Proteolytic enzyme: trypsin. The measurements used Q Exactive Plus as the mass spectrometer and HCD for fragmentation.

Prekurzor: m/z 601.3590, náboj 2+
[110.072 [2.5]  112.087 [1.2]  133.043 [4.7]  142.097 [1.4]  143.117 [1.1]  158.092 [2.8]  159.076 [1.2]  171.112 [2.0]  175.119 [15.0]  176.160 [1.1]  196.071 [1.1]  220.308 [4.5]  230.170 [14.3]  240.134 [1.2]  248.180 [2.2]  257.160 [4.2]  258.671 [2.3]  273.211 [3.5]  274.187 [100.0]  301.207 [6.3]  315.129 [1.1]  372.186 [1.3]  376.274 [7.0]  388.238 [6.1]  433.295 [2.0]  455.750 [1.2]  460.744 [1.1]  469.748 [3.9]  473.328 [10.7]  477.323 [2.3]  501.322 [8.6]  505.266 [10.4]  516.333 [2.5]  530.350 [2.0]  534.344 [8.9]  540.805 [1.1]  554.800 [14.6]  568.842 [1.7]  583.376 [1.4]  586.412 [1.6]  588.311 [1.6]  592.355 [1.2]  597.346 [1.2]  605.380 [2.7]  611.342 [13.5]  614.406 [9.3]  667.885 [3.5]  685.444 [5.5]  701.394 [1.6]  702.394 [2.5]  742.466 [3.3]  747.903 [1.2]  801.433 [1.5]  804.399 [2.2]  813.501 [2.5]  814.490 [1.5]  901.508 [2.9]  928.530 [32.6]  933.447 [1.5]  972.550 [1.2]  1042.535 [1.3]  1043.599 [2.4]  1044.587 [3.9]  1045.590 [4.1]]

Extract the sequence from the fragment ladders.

The neutral mass is 1200.703 Da for the 2+ precursor at m/z 601.3590.

For the y series, read from the C-terminus and start from water plus a proton (19.018):
y1 175.119: +156.101 = R
y2 274.187: +99.068 = V
y ion 588.311: +314.124 = a gap that could be Q + W
y ion 701.394: +113.083 = L/I
y ion 901.508: +200.114 = a gap that could be L/I + S, or T + V
Difference between MH+ and the last y ion: 300.20 = A with the terminal +229.16

b ions in order from the N-terminus, measured from a proton (1.007):
b1 301.207: +300.200 = A with the terminal +229.16
b2 388.238: +87.031 = S
b3 501.322: +113.084 = L/I
b4 614.406: +113.084 = L/I
b5 685.444: +71.038 = A
b6 742.466: +57.022 = G
b7 813.501: +71.035 = A
b8 928.530: +115.029 = D
Last b ion to MH+ minus water: 255.17 = a gap that could be R + V

The matched sequence, [TMT6plex]-ASIIAGADVR, has a theoretical mass of 1200.703 Da. These steps cannot tell L from I.

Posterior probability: 99%
Annotation: 175.119 is y1, 274.187 is y2, 588.311 is y6, 701.394 is y7, 901.508 is y9, 301.207 is b1, 388.238 is b2, 501.322 is b3, 614.406 is b4, 685.444 is b5, 742.466 is b6, 813.501 is b7, 928.530 is b8, 158.092 is y1-NH3, 257.160 is y2-NH3, 372.186 is y3-NH3, 273.211 is a1, 473.328 is a3, 586.412 is a4, 592.355 is precursor-H2O(2+), 315.129 is internal AGAD, 112.087 is immonium R-NH3, 230.170 is cleaved tag